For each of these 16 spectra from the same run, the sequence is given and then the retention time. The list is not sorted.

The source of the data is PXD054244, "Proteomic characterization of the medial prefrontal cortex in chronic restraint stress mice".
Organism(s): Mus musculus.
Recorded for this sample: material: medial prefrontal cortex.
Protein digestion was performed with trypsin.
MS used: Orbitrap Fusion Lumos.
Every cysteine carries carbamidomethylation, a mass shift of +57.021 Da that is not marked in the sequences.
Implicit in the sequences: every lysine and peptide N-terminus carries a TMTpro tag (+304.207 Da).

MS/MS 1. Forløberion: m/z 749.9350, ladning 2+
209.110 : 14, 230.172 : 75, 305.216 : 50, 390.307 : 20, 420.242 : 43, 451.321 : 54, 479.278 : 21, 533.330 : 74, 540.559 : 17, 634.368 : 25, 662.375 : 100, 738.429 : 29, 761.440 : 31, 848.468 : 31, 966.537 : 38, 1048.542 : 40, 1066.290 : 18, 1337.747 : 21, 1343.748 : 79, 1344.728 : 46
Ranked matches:
1. DLEVSAEK (high)
Ion assignments: 305.216 is tag ion, 420.242 is b1, 451.321 is y1, 533.330 is b2, 634.368 is a3, 662.375 is b3, 738.429 is y4, 761.440 is b4, 848.468 is b5, 966.537 is y6, 1048.542 is b7
Eluted at 31.3 min

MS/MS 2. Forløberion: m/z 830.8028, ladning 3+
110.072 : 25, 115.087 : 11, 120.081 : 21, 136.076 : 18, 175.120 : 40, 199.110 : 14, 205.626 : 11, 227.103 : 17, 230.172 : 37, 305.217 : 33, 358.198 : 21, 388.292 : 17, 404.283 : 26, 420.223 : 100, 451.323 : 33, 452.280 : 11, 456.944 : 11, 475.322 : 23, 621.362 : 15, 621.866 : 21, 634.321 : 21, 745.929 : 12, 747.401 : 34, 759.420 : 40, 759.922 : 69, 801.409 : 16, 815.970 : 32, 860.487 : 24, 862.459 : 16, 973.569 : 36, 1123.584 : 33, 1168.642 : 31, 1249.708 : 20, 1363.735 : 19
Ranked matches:
1. FKNENFEIIIVDTSGR (high)
Ion assignments: 120.081 is imm. F, 175.120 is y1, 305.217 is tag ion, 420.223 is y4, 452.280 is b1, 621.362 is b5++, 621.866 is b5++ iso1, 634.321 is y6, 747.401 is y7, 759.420 is b7++, 759.922 is b7++ iso1, 815.970 is b8++, 860.487 is y8, 973.569 is y9, 1249.708 is y11, 1363.735 is y12
Eluted at 48.1 min

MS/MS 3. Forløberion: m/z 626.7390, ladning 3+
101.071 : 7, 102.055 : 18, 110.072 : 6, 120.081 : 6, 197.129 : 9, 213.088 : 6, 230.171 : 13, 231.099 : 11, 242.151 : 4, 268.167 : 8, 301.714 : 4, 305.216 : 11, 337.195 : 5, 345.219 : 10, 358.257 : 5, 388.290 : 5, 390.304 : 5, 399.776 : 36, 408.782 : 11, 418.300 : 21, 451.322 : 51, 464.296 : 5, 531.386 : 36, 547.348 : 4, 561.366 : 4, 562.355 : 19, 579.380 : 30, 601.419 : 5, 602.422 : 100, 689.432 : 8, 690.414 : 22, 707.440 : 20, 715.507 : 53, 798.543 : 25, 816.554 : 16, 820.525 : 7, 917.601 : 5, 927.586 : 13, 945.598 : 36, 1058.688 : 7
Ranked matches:
1. LLAITELLQQK (high)
Ion assignments: 101.071 is imm. Q, 102.055 is imm. E, 213.088 is int TE-H2O, 231.099 is int TE, 242.151 is int LQ, 305.216 is tag ion, 390.304 is a1, 418.300 is b1, 451.322 is y1, 531.386 is b2, 562.355 is y2-NH3, 579.380 is y2, 602.422 is b3, 689.432 is y3-H2O, 690.414 is y3-NH3, 707.440 is y3, 715.507 is b4, 798.543 is b5-H2O, 816.554 is b5, 820.525 is y4, 917.601 is a6, 927.586 is b6-H2O, 945.598 is b6, 1058.688 is b7
Eluted at 59.1 min

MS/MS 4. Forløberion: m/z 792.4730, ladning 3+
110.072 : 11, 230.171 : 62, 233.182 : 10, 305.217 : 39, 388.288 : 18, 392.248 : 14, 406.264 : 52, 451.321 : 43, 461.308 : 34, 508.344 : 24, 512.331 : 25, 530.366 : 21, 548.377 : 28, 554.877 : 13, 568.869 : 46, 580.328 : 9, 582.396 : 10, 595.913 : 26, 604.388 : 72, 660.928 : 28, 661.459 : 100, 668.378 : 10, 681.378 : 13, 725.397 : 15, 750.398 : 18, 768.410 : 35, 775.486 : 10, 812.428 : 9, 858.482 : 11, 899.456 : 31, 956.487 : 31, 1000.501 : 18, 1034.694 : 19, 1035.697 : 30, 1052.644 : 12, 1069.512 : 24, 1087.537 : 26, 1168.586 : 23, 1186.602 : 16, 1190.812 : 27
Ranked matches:
1. KGQTLALVGSSGCGK (high)
Ion assignments: 305.217 is tag ion, 451.321 is y1, 508.344 is y2, 512.331 is b4++, 568.869 is b5++, 604.388 is b6++, 660.928 is b7++, 668.378 is y3, 725.397 is y4, 812.428 is y5, 899.456 is y6, 956.487 is y7
Probably co-isolated: SSTTSMTSVPKPLK (3+, m/z 792.80): 580.328 is b3, 661.459 is y3, 681.378 is b4, 768.410 is b5, 1000.501 is b7, 1087.537 is b8, 1186.602 is b9, 1190.812 is y5
Eluted at 31.9 min

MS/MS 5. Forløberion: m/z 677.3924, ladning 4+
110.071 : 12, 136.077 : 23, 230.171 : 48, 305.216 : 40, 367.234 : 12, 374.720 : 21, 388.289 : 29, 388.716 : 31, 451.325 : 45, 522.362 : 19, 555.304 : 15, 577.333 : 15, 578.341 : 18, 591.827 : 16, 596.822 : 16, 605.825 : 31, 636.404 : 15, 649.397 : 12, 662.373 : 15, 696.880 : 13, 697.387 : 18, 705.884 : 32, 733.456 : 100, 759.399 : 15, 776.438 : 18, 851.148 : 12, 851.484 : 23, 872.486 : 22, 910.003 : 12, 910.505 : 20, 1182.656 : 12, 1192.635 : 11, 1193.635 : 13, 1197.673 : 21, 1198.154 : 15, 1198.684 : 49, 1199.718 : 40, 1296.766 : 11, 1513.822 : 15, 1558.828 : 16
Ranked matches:
1. RGEEIYGTISMKPNAK (high)
Ion assignments: 136.077 is imm. Y, 305.216 is tag ion, 367.234 is y4++, 388.716 is b4++, 451.325 is y1, 522.362 is y2, 555.304 is b7++, 596.822 is b8-H2O++, 605.825 is b8++, 636.404 is y3, 662.373 is b9++, 696.880 is b10-H2O++, 697.387 is b10-H2O++ iso1, 705.884 is b10++, 733.456 is y4, 759.399 is b4-NH3, 776.438 is b4, 872.486 is b5-NH3, 1192.635 is b8-H2O, 1193.635 is b8-NH3
Eluted at 32.3 min

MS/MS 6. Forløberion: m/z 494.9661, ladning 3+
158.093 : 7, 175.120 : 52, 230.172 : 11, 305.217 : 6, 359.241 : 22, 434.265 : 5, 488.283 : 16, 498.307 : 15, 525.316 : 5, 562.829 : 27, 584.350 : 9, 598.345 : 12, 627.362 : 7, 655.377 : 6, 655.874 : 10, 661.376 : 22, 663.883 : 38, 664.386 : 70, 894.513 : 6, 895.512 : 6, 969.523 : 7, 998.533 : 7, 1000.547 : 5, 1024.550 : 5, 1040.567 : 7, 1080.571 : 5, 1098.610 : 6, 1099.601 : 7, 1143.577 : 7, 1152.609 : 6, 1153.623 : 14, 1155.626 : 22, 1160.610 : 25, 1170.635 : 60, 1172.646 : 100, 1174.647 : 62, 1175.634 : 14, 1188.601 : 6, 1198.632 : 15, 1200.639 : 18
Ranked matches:
1. EKEEAIR (high)
Ion assignments: 158.093 is y1-NH3, 175.120 is y1, 305.217 is tag ion, 359.241 is y3, 488.283 is y4, 498.307 is b3++, 525.316 is y6++, 562.829 is b4++, 598.345 is b5++
Eluted at 21.6 min

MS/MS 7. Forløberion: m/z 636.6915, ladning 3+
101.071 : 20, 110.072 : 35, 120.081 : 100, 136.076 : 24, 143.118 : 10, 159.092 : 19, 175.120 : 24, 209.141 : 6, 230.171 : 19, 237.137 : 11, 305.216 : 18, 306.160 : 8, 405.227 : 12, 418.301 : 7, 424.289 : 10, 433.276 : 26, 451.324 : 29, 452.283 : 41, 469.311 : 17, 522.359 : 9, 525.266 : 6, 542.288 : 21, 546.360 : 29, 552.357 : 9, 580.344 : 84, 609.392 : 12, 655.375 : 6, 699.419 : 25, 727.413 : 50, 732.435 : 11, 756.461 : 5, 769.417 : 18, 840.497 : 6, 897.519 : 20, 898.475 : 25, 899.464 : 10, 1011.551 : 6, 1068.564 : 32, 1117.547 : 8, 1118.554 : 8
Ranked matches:
1. FQFIGIENIHVMR (high)
Ion assignments: 101.071 is imm. Q, 110.072 is imm. H, 120.081 is imm. F, 175.120 is y1, 209.141 is int HV-CO, 237.137 is int HV, 305.216 is tag ion, 306.160 is y2, 405.227 is y3, 424.289 is a1, 452.283 is b1, 525.266 is y4-NH3, 542.288 is y4, 580.344 is b2, 655.375 is y5, 699.419 is a3, 727.413 is b3, 769.417 is y6, 840.497 is b4, 897.519 is b5, 1011.551 is y8, 1068.564 is y9
Eluted at 49.3 min

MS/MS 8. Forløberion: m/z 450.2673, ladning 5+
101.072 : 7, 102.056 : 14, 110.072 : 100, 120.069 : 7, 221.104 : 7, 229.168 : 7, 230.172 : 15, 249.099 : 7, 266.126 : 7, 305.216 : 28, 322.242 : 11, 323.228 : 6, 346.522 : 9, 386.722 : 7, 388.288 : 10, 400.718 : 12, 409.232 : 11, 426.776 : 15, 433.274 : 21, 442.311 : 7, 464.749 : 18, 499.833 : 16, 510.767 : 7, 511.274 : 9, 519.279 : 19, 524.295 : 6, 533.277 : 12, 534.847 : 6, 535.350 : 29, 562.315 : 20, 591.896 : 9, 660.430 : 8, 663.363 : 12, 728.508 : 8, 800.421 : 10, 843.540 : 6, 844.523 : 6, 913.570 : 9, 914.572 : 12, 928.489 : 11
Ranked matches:
1. QETHQHLADKK (high)
Ion assignments: 101.072 is imm. Q, 102.056 is imm. E, 110.072 is imm. H, 266.126 is int HQ, 305.216 is tag ion, 400.718 is b4++, 433.274 is b1, 442.311 is y2++, 464.749 is b5++, 499.833 is y3++, 533.277 is b6++, 535.350 is y4++, 562.315 is b2, 591.896 is y5++, 660.430 is y6++, 663.363 is b3, 800.421 is b4, 928.489 is b5
Eluted at 20.2 min

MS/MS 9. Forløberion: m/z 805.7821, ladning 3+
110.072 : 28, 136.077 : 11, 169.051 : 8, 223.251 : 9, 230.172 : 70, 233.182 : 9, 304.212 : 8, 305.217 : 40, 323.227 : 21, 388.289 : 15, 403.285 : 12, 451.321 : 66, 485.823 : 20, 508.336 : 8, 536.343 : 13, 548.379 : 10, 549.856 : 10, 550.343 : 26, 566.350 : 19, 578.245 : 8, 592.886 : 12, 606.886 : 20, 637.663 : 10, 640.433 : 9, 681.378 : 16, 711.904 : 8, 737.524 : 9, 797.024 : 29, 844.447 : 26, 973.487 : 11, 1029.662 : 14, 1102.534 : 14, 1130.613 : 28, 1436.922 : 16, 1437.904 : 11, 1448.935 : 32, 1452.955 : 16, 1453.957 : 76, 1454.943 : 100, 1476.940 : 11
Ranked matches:
1. KGGFTLTEEYDDK (high)
Ion assignments: 136.077 is imm. Y, 305.217 is tag ion, 451.321 is y1, 550.343 is b5++, 566.350 is y2, 606.886 is b6++, 681.378 is y3, 737.524 is b1, 844.447 is y4, 973.487 is y5, 1102.534 is y6
Eluted at 36.7 min

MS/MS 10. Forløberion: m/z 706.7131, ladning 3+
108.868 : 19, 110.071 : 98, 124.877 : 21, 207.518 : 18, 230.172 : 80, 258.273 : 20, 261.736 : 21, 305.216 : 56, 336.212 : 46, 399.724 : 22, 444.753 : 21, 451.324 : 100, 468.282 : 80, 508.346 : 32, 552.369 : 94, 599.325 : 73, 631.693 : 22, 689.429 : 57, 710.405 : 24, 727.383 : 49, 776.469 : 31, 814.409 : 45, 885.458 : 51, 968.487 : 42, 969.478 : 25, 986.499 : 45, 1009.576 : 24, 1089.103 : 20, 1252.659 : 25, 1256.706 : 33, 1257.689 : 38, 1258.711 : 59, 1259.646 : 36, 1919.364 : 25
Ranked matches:
1. YMQSATVEQSHTK (high)
Ion assignments: 110.071 is imm. H, 305.216 is tag ion, 336.212 is y3-H2O++, 451.324 is y1, 468.282 is b1, 552.369 is y2, 599.325 is b2, 689.429 is y3, 727.383 is b3, 776.469 is y4, 814.409 is b4, 885.458 is b5, 968.487 is b6-H2O, 969.478 is b6-NH3, 986.499 is b6
Eluted at 25.0 min

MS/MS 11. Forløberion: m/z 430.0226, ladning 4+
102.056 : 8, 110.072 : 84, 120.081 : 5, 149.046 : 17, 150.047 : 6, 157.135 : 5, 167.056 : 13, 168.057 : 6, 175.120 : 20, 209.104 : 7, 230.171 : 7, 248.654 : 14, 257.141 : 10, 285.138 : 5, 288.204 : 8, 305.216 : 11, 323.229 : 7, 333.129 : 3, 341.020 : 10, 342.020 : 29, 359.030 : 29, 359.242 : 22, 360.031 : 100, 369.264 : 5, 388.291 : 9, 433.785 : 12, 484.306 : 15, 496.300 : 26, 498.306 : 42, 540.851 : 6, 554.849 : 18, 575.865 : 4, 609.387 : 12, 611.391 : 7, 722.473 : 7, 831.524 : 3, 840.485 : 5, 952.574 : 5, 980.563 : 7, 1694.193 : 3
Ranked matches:
1. KEELLHALR (high)
Ion assignments: 102.056 is imm. E, 110.072 is imm. H, 175.120 is y1, 209.104 is int HA, 248.654 is y4++, 288.204 is y2, 305.216 is tag ion, 359.242 is y3, 369.264 is b1++, 433.785 is b2++, 496.300 is y4, 498.306 is b3++, 554.849 is b4++, 609.387 is y5, 611.391 is b5++, 722.473 is y6, 980.563 is y8
Eluted at 34.0 min

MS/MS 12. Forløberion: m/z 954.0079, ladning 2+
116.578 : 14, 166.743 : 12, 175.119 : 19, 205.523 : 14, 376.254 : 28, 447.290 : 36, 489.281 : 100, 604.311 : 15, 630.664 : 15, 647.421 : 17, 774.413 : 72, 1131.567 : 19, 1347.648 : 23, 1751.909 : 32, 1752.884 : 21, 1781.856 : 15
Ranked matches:
1. AALSEELDAVDTGVGR (high)
Ion assignments: 175.119 is y1, 376.254 is b1, 447.290 is b2, 489.281 is y5, 604.311 is y6, 774.413 is y8, 1131.567 is y11, 1347.648 is y13
Eluted at 44.7 min

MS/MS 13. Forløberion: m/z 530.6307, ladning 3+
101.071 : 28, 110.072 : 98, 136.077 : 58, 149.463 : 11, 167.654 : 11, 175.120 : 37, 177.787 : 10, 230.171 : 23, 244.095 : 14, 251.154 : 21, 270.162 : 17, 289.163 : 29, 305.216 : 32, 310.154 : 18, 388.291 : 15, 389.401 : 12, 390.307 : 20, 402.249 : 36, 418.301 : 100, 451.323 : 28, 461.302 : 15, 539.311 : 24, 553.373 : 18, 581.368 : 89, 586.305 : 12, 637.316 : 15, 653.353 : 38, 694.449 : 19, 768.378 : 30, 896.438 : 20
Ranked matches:
1. LYLQDNHINR (high)
Ion assignments: 101.071 is imm. Q, 110.072 is imm. H, 136.077 is imm. Y, 175.120 is y1, 244.095 is int QD, 251.154 is int HI, 270.162 is y4++, 289.163 is y2, 305.216 is tag ion, 390.307 is a1, 402.249 is y3, 418.301 is b1, 539.311 is y4, 553.373 is a2, 581.368 is b2, 586.305 is b7-NH3++, 653.353 is y5, 694.449 is b3, 768.378 is y6, 896.438 is y7
Eluted at 28.9 min

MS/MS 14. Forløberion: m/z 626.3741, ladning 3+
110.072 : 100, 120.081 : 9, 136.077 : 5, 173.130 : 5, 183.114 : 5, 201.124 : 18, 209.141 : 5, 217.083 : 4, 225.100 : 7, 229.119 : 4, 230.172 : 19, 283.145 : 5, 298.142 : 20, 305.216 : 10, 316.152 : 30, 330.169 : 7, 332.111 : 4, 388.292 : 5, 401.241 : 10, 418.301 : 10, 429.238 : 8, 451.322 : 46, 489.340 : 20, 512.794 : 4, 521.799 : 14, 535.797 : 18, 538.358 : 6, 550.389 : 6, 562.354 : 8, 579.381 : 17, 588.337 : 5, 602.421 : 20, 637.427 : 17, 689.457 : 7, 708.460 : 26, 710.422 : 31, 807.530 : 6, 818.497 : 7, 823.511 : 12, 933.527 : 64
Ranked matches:
1. LAISEDHVASVK (high)
Ion assignments: 110.072 is imm. H, 173.130 is int IS-CO, 183.114 is int IS-H2O, 201.124 is int IS, 217.083 is int SE, 305.216 is tag ion, 330.169 is int ISE, 332.111 is int SED, 418.301 is b1, 451.322 is y1, 489.340 is b2, 521.799 is y7-NH3++, 535.797 is b7++, 550.389 is y2, 602.421 is b3, 637.427 is y3, 689.457 is b4, 708.460 is y4, 807.530 is y5, 818.497 is b5, 933.527 is b6
Eluted at 32.6 min

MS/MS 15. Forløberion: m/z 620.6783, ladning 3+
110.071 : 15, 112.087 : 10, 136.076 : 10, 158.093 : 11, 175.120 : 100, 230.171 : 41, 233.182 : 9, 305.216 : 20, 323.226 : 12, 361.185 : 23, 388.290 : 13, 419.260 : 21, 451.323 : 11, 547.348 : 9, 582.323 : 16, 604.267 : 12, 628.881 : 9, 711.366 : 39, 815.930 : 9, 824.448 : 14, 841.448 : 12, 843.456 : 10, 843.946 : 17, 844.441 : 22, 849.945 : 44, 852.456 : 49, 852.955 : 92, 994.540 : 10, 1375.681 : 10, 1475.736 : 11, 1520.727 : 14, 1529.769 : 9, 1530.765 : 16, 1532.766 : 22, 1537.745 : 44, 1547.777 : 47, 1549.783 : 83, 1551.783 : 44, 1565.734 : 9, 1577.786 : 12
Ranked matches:
1. NYEIKNEADR (high)
Ion assignments: 112.087 is imm. R-NH3, 136.076 is imm. Y, 158.093 is y1-NH3, 175.120 is y1, 305.216 is tag ion, 361.185 is y3, 419.260 is b1, 582.323 is b2, 604.267 is y5, 628.881 is b5++, 711.366 is b3, 824.448 is b4, 843.456 is b9++
Eluted at 25.0 min

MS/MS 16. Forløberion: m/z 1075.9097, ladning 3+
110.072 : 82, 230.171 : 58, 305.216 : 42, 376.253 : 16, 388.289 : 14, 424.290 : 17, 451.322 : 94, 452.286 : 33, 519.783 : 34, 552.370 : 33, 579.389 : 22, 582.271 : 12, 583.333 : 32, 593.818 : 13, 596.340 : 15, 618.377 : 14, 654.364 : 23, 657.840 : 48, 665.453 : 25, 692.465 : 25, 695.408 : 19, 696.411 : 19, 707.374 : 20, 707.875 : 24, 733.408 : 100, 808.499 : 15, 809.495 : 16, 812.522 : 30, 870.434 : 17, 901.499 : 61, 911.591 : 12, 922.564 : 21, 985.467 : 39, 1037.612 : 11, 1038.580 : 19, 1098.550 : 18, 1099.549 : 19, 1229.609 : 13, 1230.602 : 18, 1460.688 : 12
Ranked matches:
1. ALEDPAHFEVWSQNTGEVVFLTK (high)
Ion assignments: 110.072 is imm. H, 305.216 is tag ion, 376.253 is b1, 451.322 is y1, 519.783 is b7++, 552.370 is y2, 582.271 is int PAHFE, 618.377 is b3, 657.840 is b9++, 665.453 is y3, 707.374 is b10++, 707.875 is b10++ iso1, 733.408 is b4, 812.522 is y4, 901.499 is b6, 911.591 is y5
Eluted at 53.8 min